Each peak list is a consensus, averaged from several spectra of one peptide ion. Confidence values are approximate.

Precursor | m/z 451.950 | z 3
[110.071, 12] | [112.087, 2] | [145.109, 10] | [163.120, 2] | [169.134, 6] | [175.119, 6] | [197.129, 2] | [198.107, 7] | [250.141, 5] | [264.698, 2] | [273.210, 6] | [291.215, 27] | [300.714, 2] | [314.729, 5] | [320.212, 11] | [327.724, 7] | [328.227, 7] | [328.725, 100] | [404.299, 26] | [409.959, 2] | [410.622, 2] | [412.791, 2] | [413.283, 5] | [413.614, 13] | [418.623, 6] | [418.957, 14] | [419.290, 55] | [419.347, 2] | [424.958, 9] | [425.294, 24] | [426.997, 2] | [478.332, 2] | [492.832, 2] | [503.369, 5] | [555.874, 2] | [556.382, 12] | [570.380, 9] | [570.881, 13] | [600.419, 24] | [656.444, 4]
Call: [+144.1021]-RK[+144.1021]T[+79.9663]PVLK[+144.1021] (99%)
Mods: an iTRAQ 4-plex tag on the N-terminus, an iTRAQ 4-plex tag on K2, phosphorylation on T3 and an iTRAQ 4-plex tag on K7
Chemical formula: C50[13C]9H109N15[15N]3O15P
Theoretical neutral mass: 1352.8270 Da
Matched intensity: 61%
Backbone bonds with an ion: 4 of 6
Taxon: Mus musculus
Assigned peaks:
291.215 y1
404.299 y2
503.369 y3
600.419 y4
300.714 y4^2
478.332 y6-98^2
556.382 b2-17
656.444 b3-98
328.725 b3-98^2
419.290 prec-98^3
169.134 internal PV-28
197.129 internal PV
112.087 immonium R-17
145.109 whole tag

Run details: Organism(s): Mus musculus. Fragmentation type: HCD.